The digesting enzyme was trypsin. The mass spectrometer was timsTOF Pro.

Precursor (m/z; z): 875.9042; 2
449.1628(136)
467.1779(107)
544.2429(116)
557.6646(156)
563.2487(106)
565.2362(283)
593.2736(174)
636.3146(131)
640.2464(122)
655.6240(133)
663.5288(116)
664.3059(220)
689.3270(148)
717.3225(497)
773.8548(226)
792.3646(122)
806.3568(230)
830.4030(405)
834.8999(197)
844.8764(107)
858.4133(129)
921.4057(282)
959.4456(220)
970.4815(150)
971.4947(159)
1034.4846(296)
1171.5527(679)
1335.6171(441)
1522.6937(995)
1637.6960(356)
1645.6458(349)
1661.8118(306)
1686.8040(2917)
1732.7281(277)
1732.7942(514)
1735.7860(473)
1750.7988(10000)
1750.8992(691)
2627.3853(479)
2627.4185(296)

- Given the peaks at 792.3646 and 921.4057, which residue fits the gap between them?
  Observed 129.0411, residue mass 129.0426, matched to glutamate (E).

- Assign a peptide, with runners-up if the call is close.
  * IDSTYHLEQVGDAM(ox)R (0.99)

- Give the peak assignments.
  {"y(5)": 565.2362, "y(6)": 664.3059, "a(6)": 689.3270, "b(6)": 717.3225, "y(7)": 792.3646, "b(7)": 830.4030, "y(8)": 921.4057, "b(8)": 959.4456, "y(9)": 1034.4846, "y(10)": 1171.5527, "y(13)": 1522.6937, "parent": 1750.7988}

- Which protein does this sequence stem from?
  Synaptic vesicle membrane protein VAT-1 homolog (vat1, A0A6P6JXC7, Carassius auratus), residues 379 to 393 (shared; other genes: 15).

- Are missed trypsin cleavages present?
  No site was missed.